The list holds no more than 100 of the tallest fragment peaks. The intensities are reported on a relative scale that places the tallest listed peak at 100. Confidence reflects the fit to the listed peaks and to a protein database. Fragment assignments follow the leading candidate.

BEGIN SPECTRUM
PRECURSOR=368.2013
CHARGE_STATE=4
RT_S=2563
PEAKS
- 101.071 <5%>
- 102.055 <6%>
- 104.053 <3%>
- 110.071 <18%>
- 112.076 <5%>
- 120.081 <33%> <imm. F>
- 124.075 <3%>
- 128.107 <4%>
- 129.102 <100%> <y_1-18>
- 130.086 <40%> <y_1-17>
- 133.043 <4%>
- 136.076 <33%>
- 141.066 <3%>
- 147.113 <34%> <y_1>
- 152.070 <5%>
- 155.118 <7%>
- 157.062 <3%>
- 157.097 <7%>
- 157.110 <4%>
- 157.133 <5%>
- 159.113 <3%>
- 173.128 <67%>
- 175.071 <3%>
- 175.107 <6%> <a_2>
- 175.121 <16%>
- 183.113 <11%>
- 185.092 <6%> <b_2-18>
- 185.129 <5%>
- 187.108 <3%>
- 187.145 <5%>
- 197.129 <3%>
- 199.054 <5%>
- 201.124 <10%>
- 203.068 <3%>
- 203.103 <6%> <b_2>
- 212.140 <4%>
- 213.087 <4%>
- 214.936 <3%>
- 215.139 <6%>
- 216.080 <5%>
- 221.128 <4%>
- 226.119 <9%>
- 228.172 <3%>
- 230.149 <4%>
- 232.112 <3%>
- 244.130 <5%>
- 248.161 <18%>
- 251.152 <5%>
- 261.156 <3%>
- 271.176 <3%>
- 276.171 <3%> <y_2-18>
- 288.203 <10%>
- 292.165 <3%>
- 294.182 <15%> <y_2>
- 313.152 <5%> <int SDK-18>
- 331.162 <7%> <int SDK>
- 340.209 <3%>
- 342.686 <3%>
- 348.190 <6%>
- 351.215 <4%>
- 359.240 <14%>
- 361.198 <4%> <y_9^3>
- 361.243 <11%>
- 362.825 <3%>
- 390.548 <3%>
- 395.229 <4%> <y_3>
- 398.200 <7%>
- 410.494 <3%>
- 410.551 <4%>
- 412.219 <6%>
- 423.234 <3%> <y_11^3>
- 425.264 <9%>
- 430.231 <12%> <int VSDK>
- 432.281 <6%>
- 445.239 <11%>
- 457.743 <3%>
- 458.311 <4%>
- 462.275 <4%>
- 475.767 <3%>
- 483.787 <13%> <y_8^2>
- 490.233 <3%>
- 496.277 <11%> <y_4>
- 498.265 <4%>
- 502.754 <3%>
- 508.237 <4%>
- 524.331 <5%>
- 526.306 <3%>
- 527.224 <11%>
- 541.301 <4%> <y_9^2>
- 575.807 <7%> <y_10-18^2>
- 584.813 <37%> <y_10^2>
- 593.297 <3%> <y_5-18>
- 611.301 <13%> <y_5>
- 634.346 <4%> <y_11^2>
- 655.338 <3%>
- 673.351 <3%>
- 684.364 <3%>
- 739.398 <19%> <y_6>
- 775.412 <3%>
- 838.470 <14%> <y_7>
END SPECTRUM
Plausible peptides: {"TTVSDKVKDTTFK": "99%"}
Molecular formula: C64H108N16O23
Precursor error: -0.8 ppm
Share of listed intensity explained: 45%
Bonds covered: 11 of 12
Protein match: Uncharacterized protein (DPMN_000739, A0A9D4MH89)
Observed mass: 1468.776 Da
Order not shown by the fragments: none

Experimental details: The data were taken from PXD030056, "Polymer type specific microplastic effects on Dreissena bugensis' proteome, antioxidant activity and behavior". organism=Dreissena rostriformis bugensis. The sample: material: digestive gland. The digest was prepared with trypsin. Spectrometer: Q Exactive HF-X.